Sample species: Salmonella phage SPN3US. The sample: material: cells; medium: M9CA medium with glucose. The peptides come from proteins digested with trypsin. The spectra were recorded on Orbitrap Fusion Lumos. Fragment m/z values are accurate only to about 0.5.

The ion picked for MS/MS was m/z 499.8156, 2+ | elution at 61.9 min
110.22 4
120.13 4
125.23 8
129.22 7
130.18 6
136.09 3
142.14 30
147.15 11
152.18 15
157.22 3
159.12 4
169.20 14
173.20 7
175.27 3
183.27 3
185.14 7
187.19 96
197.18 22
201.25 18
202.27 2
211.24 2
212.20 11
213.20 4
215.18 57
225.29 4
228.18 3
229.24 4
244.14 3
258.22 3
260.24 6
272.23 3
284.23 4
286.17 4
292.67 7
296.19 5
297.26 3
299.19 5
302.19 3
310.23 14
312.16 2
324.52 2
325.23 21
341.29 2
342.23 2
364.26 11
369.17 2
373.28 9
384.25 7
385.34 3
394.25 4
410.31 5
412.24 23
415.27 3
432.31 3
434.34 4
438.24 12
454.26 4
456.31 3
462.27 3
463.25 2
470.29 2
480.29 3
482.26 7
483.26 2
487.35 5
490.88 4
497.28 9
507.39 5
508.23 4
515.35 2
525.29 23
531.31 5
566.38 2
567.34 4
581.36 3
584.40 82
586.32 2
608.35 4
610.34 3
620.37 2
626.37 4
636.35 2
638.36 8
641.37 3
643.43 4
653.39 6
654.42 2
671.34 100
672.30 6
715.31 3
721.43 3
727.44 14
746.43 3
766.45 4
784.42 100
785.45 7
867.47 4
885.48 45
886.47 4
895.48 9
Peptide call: LTISPNLLK
Confidence in the match: confident
PTMs: none
Chemical formula: C46H83N11O13
Monoisotopic mass: 997.6172 Da
Mass error: -0.5 ppm
Share of listed intensity explained: 57%
Bond coverage: 8 of 8
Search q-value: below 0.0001
Observed mass: 997.617 Da
Residues the ladder does not order: none
Fragment assignments:
y1: 147.15
a2: 187.19
b2-18: 197.18
b2: 215.18
y2: 260.24
b3-18: 310.23
y3: 373.28
b4: 415.27
y4-17: 470.29
y4: 487.35
y5-17: 567.34
y5: 584.40
b6-18: 608.35
b6: 626.37
y6-18: 653.39
y6: 671.34
y6 M+1: 672.30
b7-18: 721.43
y7-18: 766.45
y7: 784.42
y7 M+1: 785.45
y8: 885.48
y8 M+1: 886.47